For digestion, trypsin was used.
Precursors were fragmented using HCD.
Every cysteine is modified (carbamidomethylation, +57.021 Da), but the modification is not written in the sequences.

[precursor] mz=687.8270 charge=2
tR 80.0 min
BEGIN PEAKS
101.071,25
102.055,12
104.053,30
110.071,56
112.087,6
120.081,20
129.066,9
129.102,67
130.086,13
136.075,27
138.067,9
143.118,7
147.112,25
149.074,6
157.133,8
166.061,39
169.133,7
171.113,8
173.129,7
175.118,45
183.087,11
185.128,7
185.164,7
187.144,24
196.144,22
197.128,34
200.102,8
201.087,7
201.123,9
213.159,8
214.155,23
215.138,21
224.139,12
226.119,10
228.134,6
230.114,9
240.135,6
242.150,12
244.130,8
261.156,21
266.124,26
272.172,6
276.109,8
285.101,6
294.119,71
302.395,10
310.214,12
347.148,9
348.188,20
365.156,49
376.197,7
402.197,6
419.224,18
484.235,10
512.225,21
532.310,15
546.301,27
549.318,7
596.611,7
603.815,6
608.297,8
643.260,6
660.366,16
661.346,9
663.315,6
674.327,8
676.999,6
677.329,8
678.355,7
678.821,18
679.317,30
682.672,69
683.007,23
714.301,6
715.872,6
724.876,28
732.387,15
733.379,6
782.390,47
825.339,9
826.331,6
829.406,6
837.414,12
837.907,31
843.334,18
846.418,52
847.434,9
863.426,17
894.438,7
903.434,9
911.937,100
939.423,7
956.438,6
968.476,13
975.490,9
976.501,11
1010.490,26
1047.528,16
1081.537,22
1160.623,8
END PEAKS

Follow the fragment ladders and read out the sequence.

In neutral form, the 2+ precursor at m/z 687.8270 has a mass of 1373.639 Da.

y ladder, read from the C-terminal end, beginning with water plus a proton (19.018):
y1 147.112: +128.094 = K
y2 261.156: +114.044 = N
y3 348.188: +87.032 = S
y4 419.224: +71.036 = A
y5 532.310: +113.086 = L/I
y6 661.346: +129.036 = E
y7 732.387: +71.041 = A
y8 863.426: +131.039 = M
y9 1010.490: +147.064 = F
y10 1081.537: +71.047 = A
Gap between the last y ion and the whole peptide (MH+): 293.11 = an unresolved gap

The b series is read from the N-terminus and starts from a proton (1.007):
b1 166.061: +165.054 = H with the terminal +27.99
b2 294.119: +128.058 = Q
b3 365.156: +71.037 = A
b4 512.225: +147.069 = F
b5 643.260: +131.035 = M
b6 714.301: +71.041 = A

[Formyl]-HQAFMAELASNK, calculated mass 1373.640 Da, is the peptide that was matched. The steps do not tell L from I, so the letters chosen there are not shown by the ladders.

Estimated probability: 90%
Fragment assignments: y1 at 147.112 | y2 at 261.156 | y3 at 348.188 | y4 at 419.224 | y5 at 532.310 | y6 at 661.346 | y7 at 732.387 | y8 at 863.426 | y9 at 1010.490 | y10 at 1081.537 | b1 at 166.061 | b2 at 294.119 | b3 at 365.156 | b4 at 512.225 | b5 at 643.260 | b6 at 714.301 | y1-H2O at 129.102 | y1-NH3 at 130.086 | y2-NH3 at 244.130 | y4-NH3 at 402.197 | b2-H2O at 276.109 | b3-H2O at 347.148 | b7-H2O at 825.339 | a1 at 138.067 | a2 at 266.124 | a4 at 484.235 | parent-H2O²⁺ at 678.821 | parent-NH3²⁺ at 679.317 | internal LA-CO at 157.133 | internal LA at 185.128 | internal QA at 200.102 | internal AE at 201.087 | imm Q at 101.071 | imm E at 102.055 | imm M at 104.053 | imm H at 110.071 | imm F at 120.081 | y7 M+1 at 733.379 | b7-H2O M+1 at 826.331